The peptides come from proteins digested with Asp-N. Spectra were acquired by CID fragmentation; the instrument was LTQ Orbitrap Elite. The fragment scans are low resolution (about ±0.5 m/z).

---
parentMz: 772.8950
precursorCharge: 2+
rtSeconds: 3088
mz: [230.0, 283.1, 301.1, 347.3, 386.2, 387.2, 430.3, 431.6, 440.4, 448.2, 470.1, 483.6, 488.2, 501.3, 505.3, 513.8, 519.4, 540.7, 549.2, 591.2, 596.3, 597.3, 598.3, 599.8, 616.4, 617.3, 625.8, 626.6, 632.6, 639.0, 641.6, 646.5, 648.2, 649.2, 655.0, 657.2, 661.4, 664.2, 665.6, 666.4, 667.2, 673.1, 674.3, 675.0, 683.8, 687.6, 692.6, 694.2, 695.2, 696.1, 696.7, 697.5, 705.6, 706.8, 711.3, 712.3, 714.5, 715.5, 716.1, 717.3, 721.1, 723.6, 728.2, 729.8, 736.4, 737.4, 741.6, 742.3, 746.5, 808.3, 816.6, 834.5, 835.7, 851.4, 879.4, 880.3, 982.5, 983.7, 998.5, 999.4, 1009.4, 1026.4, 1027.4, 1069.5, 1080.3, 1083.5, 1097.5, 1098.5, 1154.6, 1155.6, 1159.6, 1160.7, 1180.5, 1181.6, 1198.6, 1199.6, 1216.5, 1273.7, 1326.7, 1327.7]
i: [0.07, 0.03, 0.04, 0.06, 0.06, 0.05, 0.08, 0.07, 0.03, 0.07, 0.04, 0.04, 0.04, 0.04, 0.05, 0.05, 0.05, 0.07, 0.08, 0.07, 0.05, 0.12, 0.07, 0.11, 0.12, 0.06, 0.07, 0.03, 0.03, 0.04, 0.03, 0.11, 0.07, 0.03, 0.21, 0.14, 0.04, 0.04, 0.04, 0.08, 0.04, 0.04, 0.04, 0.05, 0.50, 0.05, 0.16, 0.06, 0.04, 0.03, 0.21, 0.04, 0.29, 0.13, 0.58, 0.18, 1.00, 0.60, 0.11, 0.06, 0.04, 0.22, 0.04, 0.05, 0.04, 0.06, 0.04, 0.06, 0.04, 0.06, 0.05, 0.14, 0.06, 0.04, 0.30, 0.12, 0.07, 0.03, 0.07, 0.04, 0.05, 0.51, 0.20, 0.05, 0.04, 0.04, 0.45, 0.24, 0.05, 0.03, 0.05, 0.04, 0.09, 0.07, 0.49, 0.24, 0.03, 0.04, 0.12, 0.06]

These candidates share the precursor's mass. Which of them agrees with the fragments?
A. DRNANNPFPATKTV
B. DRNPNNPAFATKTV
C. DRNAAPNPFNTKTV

It's B: DRNPNNPAFATKTV.

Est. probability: 0.99
Fragment ions:
* 347.3 = y3
* 386.2 = b3
* 430.3 = y4-H2O
* 448.2 = y4
* 501.3 = y5-H2O
* 519.4 = y5
* 549.2 = b10^2
* 597.3 = b5
* 599.8 = b11^2
* 666.4 = y6
* 694.2 = b6-NH3
* 711.3 = b6
* 712.3 = b6 13C
* 714.5 = b13^2
* 737.4 = y7
* 808.3 = b7
* 834.5 = y8
* 851.4 = a8
* 879.4 = b8
* 880.3 = b8 13C
* 998.5 = a9
* 1009.4 = b9-NH3
* 1026.4 = b9
* 1027.4 = b9 13C
* 1069.5 = a10
* 1097.5 = b10
* 1098.5 = b10 13C
* 1159.6 = y11
* 1160.7 = y11 13C
* 1180.5 = b11-H2O
* 1198.6 = b11
* 1199.6 = b11 13C
* 1273.7 = y12
* 1326.7 = b12
* 1327.7 = b12 13C